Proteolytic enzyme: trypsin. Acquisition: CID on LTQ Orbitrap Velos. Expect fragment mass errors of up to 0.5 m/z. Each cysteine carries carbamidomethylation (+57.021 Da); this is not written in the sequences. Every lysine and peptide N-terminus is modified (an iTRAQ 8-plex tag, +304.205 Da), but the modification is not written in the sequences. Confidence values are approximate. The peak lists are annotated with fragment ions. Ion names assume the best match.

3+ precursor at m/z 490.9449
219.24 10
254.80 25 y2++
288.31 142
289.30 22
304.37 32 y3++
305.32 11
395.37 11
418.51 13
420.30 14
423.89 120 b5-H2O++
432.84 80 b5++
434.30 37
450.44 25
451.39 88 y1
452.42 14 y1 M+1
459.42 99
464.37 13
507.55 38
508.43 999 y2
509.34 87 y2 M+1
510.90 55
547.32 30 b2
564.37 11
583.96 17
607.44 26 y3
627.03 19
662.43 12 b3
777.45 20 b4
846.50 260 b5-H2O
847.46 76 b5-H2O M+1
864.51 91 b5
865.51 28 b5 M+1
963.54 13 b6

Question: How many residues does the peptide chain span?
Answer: The peptide is 8 residues long.

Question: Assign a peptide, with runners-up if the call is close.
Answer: EIDDSVGK
Confidence: 0.99